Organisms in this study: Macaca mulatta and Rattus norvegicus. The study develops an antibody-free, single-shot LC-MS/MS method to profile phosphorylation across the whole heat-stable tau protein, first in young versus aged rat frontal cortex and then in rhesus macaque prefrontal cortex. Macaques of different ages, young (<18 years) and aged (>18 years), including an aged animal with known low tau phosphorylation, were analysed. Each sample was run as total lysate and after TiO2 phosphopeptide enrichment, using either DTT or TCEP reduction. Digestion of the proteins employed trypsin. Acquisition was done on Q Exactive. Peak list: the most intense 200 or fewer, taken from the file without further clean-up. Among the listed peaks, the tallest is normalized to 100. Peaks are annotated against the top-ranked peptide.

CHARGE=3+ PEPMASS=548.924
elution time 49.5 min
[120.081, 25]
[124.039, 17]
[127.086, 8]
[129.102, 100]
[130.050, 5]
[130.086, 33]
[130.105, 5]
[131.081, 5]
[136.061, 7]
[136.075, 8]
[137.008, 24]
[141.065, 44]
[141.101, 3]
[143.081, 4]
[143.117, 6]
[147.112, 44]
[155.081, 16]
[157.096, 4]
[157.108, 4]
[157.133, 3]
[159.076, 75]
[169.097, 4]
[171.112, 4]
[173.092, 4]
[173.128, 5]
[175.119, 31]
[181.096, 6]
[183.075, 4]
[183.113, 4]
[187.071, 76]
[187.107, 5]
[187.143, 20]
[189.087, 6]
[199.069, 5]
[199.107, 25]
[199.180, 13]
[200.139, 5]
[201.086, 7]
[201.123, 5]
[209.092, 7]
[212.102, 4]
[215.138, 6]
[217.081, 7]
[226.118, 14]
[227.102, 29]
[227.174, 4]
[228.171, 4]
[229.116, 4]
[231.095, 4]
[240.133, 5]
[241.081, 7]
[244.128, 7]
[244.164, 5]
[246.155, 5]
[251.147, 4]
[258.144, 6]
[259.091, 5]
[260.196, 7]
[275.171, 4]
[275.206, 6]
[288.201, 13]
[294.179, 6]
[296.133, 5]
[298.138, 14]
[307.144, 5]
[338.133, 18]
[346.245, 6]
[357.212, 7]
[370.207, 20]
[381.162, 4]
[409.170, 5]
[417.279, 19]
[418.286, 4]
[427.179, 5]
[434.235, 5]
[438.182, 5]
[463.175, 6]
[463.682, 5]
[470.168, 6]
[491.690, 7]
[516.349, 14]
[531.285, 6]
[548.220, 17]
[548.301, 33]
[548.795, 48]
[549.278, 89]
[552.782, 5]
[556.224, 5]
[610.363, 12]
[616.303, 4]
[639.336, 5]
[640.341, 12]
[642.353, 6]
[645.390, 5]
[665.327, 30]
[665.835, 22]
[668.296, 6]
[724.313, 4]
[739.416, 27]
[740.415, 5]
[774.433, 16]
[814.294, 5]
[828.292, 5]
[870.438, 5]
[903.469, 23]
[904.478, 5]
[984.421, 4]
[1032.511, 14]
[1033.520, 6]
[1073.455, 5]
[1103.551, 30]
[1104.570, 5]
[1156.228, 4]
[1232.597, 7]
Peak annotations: y_1-18 129.102, b_2 187.071, a_2 159.076, y_1 147.112, y_1-17 130.086, y_10 1103.551, y_12^2 665.327, y_8 903.469, y_12^2 isotope 665.835, y_4 417.279, y_7 774.433, y_9 1032.511, y_5 516.349, internal PEA 298.138, y_11 1232.597, y_2 275.206, y_9 isotope 1033.520, y_3 346.245, internal PEAEE 556.224, y_8 isotope 904.478, internal EPEA 427.179, y_6 645.390, y_1-18 isotope 130.105, y_4 isotope 418.286
Matches:
- GEEPEAEEEEVAAKK | almost certain
Modifications: none
Calculated mass: 1643.7526 Da
Backbone bonds with an ion: 13 of 14
Observed mass: 1643.750 Da
Order taken from the database: G1-E2